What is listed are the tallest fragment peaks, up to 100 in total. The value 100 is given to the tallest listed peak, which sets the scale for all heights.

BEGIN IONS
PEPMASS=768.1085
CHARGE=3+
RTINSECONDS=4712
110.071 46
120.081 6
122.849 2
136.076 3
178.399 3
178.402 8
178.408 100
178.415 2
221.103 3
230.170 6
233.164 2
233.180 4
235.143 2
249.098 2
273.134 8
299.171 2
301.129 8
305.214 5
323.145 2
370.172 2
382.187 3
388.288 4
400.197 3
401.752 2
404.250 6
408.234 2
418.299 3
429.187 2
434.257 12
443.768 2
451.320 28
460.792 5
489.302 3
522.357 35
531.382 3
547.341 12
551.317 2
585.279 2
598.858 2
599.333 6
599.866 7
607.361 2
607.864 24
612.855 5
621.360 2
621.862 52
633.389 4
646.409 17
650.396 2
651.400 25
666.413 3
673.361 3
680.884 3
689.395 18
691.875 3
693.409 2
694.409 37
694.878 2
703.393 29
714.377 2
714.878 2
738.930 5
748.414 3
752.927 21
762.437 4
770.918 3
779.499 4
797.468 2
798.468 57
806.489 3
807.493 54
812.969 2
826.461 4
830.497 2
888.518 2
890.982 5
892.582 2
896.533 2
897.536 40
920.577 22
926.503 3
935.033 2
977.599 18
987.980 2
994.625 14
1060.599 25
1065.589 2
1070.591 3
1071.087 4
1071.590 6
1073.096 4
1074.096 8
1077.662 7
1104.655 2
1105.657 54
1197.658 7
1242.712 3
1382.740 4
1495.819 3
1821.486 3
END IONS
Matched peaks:
y1 +K(tmtpro) 451.320
y2 +A 522.357
y3 +E 651.400
y4 +F 798.468
y5 +V 897.536
y6 +Y 1060.599
y7 +H 1197.658
y7^2 599.333
y9 +GQ 1382.740
y9^2 691.875
y10 +L 1495.819
y10^2 748.414
y13^2 +LFL 935.033
b1 +(tmtpro)-E 434.257
b2 +L 547.341
b3 +F 694.409
b4 +L 807.493
b5 +L 920.577
b6 +G 977.599
b7 +Q 1105.657
b8 +H 1242.712
b8^2 621.862
b9^2 +Y 703.393
b10^2 +V 752.927
b11^2 +F 826.461
b12^2 +E 890.982
b13^2 +A 926.503
y3-H2O 633.389
b8-H2O^2 612.855
b9-NH3^2 694.878
a3 666.413
a4 779.499
a5 892.582
a7 1077.662
prec-NH3^3 762.437
HY-CO internal 273.134
LGQ internal 299.171
HY internal 301.129
GQH internal 323.145
HYV internal 400.197
QHY internal 429.187
imm H 110.071
imm F 120.081
imm Y 136.076
cleaved tag 305.214
ID: (tmtpro)-ELFLLGQHYVFEAK(tmtpro)
Confidence in the match: high, 99%
Other candidates: none found
Molecular formula: C98[13C]14H170N20[15N]4O27; Error: +0.8 ppm; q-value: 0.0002; Measured neutral mass: 2301.304 Da; Stretches of unproven order: none

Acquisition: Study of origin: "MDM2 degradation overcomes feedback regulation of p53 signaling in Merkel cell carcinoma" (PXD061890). The origin of the sample is Homo sapiens. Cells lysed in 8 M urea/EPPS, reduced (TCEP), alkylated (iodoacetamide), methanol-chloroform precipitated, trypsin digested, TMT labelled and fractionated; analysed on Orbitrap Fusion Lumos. The digest was prepared with trypsin. For these measurements the instrument was Orbitrap Fusion Lumos and fragmentation was done by HCD.